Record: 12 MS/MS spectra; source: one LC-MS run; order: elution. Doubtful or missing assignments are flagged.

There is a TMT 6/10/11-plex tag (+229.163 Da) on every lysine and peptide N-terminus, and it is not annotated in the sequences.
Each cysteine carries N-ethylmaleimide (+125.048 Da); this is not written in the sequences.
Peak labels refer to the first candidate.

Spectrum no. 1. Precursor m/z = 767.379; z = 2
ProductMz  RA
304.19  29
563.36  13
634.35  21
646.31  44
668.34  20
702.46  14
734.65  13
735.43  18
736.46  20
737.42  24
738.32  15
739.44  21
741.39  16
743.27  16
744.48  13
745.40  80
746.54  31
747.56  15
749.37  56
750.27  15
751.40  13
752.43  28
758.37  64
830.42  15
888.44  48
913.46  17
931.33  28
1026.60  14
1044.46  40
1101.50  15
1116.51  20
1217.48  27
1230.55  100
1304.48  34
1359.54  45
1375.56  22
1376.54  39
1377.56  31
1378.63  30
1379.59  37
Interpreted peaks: 1230.55 [b9] | 758.37 [precursor-18(2+)] | 888.44 [y8] | 1359.54 [b10] | 646.31 [b3] | 1044.46 [b7] | 304.19 [y2] | 931.33 [b6] | 1217.48 [y10] | 1116.51 [y9] | 913.46 [b6-18] | 743.27 [b4] | 830.42 [b5] | 1101.50 [b8]
Top hit: STCPSTLGEER
Chance of being right: 0.99
Measured neutral mass: 1532.743 Da

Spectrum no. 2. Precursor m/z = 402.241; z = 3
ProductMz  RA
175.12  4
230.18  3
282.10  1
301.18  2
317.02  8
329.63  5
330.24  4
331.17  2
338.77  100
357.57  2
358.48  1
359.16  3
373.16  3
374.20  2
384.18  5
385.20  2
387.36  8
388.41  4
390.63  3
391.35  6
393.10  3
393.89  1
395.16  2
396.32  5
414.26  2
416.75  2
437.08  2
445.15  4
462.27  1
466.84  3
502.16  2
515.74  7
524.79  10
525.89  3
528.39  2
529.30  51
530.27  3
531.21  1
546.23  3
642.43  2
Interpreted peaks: 338.77 [y5(2+) or b4(2+)] | 529.30 [y4 or b3] | 387.36 [y6-18(2+)] | 515.74 [b7(2+)] | 175.12 [y1] | 373.16 [y3] | 301.18 [b1]
Top hit: ALDFRTPR
Chance of being right: 0.95
Measured neutral mass: 1203.701 Da

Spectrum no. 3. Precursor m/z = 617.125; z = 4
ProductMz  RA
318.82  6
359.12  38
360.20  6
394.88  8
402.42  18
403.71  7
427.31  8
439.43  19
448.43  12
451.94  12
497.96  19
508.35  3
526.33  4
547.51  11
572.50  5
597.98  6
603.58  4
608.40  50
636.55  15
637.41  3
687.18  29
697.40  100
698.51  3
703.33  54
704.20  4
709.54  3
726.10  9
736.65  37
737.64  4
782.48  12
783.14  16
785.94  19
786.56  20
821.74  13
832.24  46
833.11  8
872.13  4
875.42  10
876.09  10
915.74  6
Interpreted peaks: 703.33 [b16(3+)] | 608.40 [a4] | 832.24 [b14(2+)] | 359.12 [y3] | 736.65 [y11(2+)] | 687.18 [y10(2+)] | 785.94 [y12(2+)] | 497.96 [b8(2+)] | 402.42 [y5(2+)] | 636.55 [y9(2+) or b4] | 821.74 [y13(2+)] | 451.94 [y6(2+)] | 782.48 [b13(2+)] | 448.43 [b7(2+) or b2-18] | 547.51 [b9(2+)] | 875.42 [b15(2+)] | 726.10 [b12(2+)] | 360.20 [y3 13C] | 318.82 [b4(2+)] | 597.98 [b10(2+)] | 915.74 [y15(2+)] | 572.50 [y8(2+)] | 872.13 [y14(2+)] | 508.35 [y7(2+)]
Top hit: HVAVSTAVVTQQLVSKPSR
Chance of being right: 0.99
Measured neutral mass: 2464.471 Da

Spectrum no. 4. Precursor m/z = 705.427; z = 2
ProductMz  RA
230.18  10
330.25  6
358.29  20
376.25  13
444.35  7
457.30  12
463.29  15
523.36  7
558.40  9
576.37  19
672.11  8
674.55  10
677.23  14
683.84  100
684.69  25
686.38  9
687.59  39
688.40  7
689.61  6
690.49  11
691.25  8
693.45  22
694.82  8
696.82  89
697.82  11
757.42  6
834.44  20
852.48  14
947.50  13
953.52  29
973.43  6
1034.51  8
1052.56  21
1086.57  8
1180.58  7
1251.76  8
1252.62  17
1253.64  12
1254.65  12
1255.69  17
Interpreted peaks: 696.82 [precursor-18(2+)] | 953.52 [y6] | 1052.56 [y7] | 358.29 [b1 or y1-18] | 834.44 [b5] | 576.37 [y3] | 463.29 [y2] | 852.48 [y5] | 376.25 [y1] | 947.50 [b6] | 457.30 [b2] | 558.40 [b3 or y3-18] | 1034.51 [b7] | 330.25 [a1]
Top hit: QVTFEISK
Chance of being right: 0.99
Measured neutral mass: 1408.839 Da

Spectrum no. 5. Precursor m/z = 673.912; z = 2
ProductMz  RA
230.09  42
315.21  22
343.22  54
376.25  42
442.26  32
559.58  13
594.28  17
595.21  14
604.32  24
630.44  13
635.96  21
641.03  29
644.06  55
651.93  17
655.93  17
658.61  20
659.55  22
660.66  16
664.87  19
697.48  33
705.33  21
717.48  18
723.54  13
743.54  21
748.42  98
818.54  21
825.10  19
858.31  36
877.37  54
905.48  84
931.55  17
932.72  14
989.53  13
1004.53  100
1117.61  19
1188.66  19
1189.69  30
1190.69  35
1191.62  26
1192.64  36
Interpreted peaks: 1004.53 [y6] | 905.48 [y5] | 343.22 [b1] | 376.25 [y1] | 442.26 [b2] | 604.32 [y2] | 315.21 [a1] | 743.54 [b5] | 818.54 [y4] | 664.87 [precursor-18(2+)] | 717.48 [y3] | 630.44 [b4]
Top hit: IVSTLCK
Chance of being right: 0.99
Measured neutral mass: 1345.809 Da

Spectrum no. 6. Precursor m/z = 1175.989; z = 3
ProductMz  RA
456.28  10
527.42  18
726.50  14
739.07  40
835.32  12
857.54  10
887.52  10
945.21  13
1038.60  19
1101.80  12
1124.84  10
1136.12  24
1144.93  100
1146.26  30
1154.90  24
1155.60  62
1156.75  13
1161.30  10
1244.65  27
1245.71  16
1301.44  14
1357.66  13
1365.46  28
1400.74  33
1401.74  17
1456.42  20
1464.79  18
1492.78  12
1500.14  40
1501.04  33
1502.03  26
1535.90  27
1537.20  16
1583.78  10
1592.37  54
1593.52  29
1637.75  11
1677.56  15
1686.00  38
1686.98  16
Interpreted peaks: 1144.93 [b22(2+)] | 1592.37 [y32(2+)] | 739.07 [y14(2+)] | 1500.14 [y30(2+)] | 1400.74 [y28(2+)] | 1365.46 [y27(2+)] | 1244.65 [y25(2+)] | 1535.90 [y31(2+)] | 1136.12 [b22-18(2+)] | 1038.60 [b8] | 1464.79 [y29(2+)] | 527.42 [b3] | 1301.44 [y26(2+)] | 726.50 [b5] | 945.21 [y18(2+)] | 1101.80 [y22(2+)] | 1492.78 [b14-17] | 1637.75 [b15] | 456.28 [b2] | 887.52 [y8]
Top hit: ILAAQAQLSAQGGAQPSVEAPAPPRPTATQLTR
Chance of being right: 0.90
Measured neutral mass: 3524.945 Da

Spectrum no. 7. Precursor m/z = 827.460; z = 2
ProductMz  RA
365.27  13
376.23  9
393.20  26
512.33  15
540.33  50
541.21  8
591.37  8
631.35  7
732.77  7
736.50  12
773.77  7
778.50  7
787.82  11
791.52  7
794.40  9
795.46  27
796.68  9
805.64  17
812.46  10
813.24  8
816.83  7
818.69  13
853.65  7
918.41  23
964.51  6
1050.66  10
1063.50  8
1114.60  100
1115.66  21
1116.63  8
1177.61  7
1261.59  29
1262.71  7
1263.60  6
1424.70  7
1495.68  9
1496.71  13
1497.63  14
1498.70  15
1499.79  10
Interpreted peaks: 1114.60 [y7] | 540.33 [b2] | 1261.59 [y8 or b8-17] | 393.20 [b1] | 918.41 [y5] | 1115.66 [y7 13C] | 512.33 [a2] | 365.27 [a1] | 818.69 [precursor-18(2+)] | 736.50 [b4] | 376.23 [y1] | 591.37 [y3] | 541.21 [b2 13C] | 1063.50 [b6] | 1177.61 [b7] | 631.35 [y8(2+)] | 964.51 [b5]
Top hit: YFPVCVNTK
Chance of being right: 0.99
Measured neutral mass: 1652.905 Da

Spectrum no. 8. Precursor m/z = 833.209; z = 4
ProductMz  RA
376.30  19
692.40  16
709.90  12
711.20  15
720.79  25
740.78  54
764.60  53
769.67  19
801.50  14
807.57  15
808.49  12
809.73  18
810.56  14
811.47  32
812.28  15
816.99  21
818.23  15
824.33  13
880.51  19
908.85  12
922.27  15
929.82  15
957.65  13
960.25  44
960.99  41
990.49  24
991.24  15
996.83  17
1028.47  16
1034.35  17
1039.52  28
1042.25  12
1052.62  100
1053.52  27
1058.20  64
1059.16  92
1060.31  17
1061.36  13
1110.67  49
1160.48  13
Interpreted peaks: 1052.62 [b22(3+)] | 740.78 [y15(3+)] | 764.60 [y16(3+)] | 1110.67 [b8 or y15(2+)] | 811.47 [a5] | 1039.52 [b7] | 880.51 [y19(3+)] | 692.40 [b4] | 807.57 [y17(3+)] | 709.90 [y10(2+)]
Top hit: ESVFFAEAPFKAEISSIQENKDR
Chance of being right: 0.90
Measured neutral mass: 3328.807 Da

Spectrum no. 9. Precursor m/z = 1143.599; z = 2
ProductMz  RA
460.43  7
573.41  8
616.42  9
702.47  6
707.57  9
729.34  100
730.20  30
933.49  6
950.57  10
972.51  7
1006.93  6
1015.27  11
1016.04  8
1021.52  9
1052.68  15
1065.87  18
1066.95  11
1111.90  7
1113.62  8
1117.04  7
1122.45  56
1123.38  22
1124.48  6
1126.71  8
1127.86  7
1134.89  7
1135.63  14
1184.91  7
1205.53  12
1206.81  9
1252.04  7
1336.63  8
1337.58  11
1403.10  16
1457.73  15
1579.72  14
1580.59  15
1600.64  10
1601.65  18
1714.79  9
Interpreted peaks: 1580.59 [b11 13C] | 1579.72 [b11] | 950.57 [y6] | 1600.64 [y11] | 707.57 [y4] | 573.41 [b3] | 1336.63 [b9] | 460.43 [b2] | 933.49 [y6-17]
Top hit: TELLGCYSDQDFLAK
Chance of being right: 0.99
Measured neutral mass: 2285.183 Da

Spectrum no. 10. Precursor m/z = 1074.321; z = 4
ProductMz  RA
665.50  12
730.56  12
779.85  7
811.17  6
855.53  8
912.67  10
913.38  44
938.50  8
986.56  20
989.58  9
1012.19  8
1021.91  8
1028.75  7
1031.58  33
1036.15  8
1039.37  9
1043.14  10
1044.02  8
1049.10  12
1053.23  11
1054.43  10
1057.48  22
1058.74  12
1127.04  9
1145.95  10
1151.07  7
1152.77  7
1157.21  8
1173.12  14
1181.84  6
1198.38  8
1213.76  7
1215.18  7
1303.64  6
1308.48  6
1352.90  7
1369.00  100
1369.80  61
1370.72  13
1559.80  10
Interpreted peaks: 1369.00 [y23(2+)] | 1057.48 [y5] | 986.56 [b7] | 730.56 [b12(2+)] | 1559.80 [y9] | 989.58 [b18-18(2+) or y25(3+)] | 855.53 [b6]
Top hit: IQDVGLMPMGGMVPGPVSAAAPASEAAEEEDVPKQK
Chance of being right: 0.60
Also possible: other, 0.40
Measured neutral mass: 4293.255 Da

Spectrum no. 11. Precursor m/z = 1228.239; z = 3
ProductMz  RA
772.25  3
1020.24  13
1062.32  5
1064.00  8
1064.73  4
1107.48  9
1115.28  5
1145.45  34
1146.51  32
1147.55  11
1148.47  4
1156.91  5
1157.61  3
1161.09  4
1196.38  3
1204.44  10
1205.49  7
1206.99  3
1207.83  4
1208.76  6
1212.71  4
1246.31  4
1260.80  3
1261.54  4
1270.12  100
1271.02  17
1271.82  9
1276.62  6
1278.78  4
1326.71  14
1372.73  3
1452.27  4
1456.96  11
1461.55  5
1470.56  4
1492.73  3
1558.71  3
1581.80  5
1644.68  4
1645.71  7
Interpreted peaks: 1145.45 [b7] | 1020.24 [y15(2+)] | 1204.44 [b19(2+)] | 1107.48 [y17(2+)] | 1276.62 [y8] | 1062.32 [y6] | 1644.68 [b12] | 1261.54 [b20(2+)] | 1470.56 [b10] | 772.25 [b4]
Top hit: NCEAPYIPEVSSPTDTSNFDVDDDCLK
Chance of being right: 0.90
Measured neutral mass: 3681.695 Da

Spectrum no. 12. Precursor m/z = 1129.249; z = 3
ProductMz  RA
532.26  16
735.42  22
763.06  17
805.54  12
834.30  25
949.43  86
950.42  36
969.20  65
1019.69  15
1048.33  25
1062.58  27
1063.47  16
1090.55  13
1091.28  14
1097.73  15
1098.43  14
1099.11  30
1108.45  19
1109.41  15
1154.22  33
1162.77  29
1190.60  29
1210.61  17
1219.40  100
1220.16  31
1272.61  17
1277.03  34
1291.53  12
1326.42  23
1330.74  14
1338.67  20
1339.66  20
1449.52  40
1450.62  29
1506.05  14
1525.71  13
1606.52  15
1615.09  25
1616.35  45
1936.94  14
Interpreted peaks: 1219.40 [y20(2+)] | 949.43 [b6] | 969.20 [y15(2+)] | 1449.52 [b11] | 950.42 [b6 13C] | 1277.03 [y21(2+)] | 1450.62 [b11 13C] | 1162.77 [y19(2+)] | 1190.60 [b8] | 1062.58 [b7] | 834.30 [b5] | 1048.33 [y17(2+)] | 1326.42 [y22(2+)] | 735.42 [b4] | 1338.67 [y10] | 1339.66 [y10 13C] | 1210.61 [y20-17(2+) or y20-18(2+)] | 763.06 [y12(2+)] | 1063.47 [b7 13C] | 532.26 [y2] | 1019.69 [y16(2+)] | 1098.43 [y18(2+)] | 1936.94 [y15] | 1506.05 [b25(2+)] | 1330.74 [b10-18] | 1090.55 [y8] | 1291.53 [b9] | 805.54 [y5]
Top hit: DMQMVDLQTGTPWESVTFTALGTDRK
Chance of being right: 0.99
Measured neutral mass: 3384.725 Da

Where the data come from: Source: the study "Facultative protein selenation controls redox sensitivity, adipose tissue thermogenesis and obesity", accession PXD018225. Sample source (organism): Mus musculus. Tissue homogenized with TCEP and iodoacetamide or NEM alkylation, LysC/trypsin digestion, C18 SPE; nanoLC C18 180 min gradient, data-dependent MS/MS on Orbitrap (Fusion/Velos), some experiments with TMT SPS-MS3 quantitation. Protein cleavage by trypsin. Precursors were fragmented using CID; instrument: LTQ Orbitrap Velos. Expect fragment mass errors of up to 0.5 m/z.